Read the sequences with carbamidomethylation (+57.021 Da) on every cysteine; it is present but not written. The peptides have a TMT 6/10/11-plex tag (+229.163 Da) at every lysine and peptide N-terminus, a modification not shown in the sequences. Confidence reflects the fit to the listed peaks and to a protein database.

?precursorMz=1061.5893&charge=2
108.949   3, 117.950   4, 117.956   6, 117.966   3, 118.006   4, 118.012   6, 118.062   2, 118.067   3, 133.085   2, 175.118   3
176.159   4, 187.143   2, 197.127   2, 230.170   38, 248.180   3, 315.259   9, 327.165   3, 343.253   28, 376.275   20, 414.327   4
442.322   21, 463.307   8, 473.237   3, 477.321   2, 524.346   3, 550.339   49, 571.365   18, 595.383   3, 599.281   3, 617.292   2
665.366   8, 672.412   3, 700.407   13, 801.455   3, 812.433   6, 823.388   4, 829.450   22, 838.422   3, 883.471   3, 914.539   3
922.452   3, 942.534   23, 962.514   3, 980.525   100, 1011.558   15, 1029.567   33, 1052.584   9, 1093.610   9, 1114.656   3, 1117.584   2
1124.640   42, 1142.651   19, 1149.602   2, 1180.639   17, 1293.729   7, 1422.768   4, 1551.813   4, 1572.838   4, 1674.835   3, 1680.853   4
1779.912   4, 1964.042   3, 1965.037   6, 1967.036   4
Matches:
- LVEEELSIPAFDSSK (99%)
Modified residues: only the fixed ones
Theoretical neutral mass: 2121.1611 Da
Error: +1.4 ppm
Share of listed intensity explained: 85%
Backbone bonds with an ion: 14 of 14
Order not fixed by the main ion series: none
Fragment assignments: whole tag at 230.170; a1+ at 315.259; b1+ at 343.253; y1+ at 376.275; a2+ at 414.327; b2+ at 442.322; y2+ at 463.307; y3+ at 550.339; b3+ at 571.365; y4+ at 665.366; a4+ at 672.412; b4+ at 700.407; a5+ at 801.455; y5+ at 812.433; b5+ at 829.450; y6+ at 883.471; a6+ at 914.539; b6+ at 942.534; y7-H2O+ at 962.514; y7+ at 980.525; b7-H2O+ at 1011.558; b7+ at 1029.567; precursor-H2O++ at 1052.584; y8+ at 1093.610; a8+ at 1114.656; b8-H2O+ at 1124.640; b8+ at 1142.651; y9+ at 1180.639; y10+ at 1293.729; y11+ at 1422.768; y12+ at 1551.813; b12+ at 1572.838; y13+ at 1680.853; y14+ at 1779.912

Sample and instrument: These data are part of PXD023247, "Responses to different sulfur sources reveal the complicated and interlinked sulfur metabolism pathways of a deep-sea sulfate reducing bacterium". Sample from Oceanidesulfovibrio marinus. Conditions of this sample: run type: fraction series; strain: CS1; material: cells. Proteolysis: trypsin. Precursors were fragmented using HCD; instrument: Q Exactive Plus.